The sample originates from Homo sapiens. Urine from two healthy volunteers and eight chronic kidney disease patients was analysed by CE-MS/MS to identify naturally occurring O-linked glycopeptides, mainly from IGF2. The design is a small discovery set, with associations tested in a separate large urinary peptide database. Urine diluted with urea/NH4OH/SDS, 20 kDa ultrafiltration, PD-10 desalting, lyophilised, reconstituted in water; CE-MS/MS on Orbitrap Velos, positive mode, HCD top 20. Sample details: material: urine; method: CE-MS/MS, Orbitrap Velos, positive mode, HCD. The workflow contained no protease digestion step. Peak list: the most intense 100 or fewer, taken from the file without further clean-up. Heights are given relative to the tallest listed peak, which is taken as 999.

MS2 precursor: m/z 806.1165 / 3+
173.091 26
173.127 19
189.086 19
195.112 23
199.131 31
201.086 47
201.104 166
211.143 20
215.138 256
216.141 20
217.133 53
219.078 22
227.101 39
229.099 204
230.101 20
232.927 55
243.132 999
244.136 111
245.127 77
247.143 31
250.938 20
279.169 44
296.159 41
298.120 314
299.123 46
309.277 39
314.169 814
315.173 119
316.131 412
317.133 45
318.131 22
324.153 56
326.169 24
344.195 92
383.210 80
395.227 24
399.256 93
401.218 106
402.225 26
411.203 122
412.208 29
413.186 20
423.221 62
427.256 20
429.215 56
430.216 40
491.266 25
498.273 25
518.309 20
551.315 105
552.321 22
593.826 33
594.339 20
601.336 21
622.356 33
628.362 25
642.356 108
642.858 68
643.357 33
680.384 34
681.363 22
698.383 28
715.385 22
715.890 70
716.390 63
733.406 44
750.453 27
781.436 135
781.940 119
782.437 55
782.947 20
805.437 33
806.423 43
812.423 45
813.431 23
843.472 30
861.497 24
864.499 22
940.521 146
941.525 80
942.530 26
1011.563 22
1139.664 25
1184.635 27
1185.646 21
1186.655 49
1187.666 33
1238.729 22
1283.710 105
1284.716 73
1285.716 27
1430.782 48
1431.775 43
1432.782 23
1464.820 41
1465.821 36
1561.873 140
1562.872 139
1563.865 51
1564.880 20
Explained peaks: int EA-CO at 173.091, int PP at 195.112, int EA at 201.086, int PM-CO at 201.104, int IP at 211.143, a2 at 215.138, a2 isotope at 216.141, int PF-CO at 217.133, int MS at 219.078, int PE at 227.101, int PM at 229.099, int PM isotope at 230.101, b2 at 243.132, b2 isotope at 244.136, int PF at 245.127, int FV at 247.143, y2 at 279.169, b3-H2O at 296.159, int PMS-H2O at 298.120, int PMS-H2O isotope at 299.123, b3 at 314.169, b3 isotope at 315.173, int PMS at 316.131, int PMS isotope at 317.133, int PPE at 324.153, int PEV at 326.169, int PFV at 344.195, int SIPP at 395.227, a4 at 399.256, int PPEV at 423.221, b4 at 427.256, int IPMS at 429.215, int PFVF at 491.266, int KFNK at 518.309, int PPEVK at 551.315, int PPEVK isotope at 552.321, int PEVKF at 601.336, y5 at 622.356, int PPEVKF at 698.383, y6 at 750.453, y13^2+ at 781.436, y13^2+ isotope at 781.940, y13^2+ 2nd isotope at 782.437, y7 at 864.499, y8 at 1011.563, y9 at 1139.664, y10 at 1238.729, y12 at 1464.820, y12 isotope at 1465.821, y13 at 1561.873, y13 isotope at 1562.872, y13 2nd isotope at 1563.865, y13 3rd isotope at 1564.880
Best match: LEAIPMSIPPEVKFNKPFVFL
Certainty: very high
PTMs: none; Molecular formula: C118H182N24O28S; Monoisotopic mass: 2415.3276 Da; Backbone bonds with an ion: 12 of 20; Protein: Alpha-1-antitrypsin (SERPINA1, P01009); Precursor neutral mass: 2415.328 Da; Order not fixed by the main ion series: L1-E2, P5-I8, P10-E11, P17-V19, F20-L21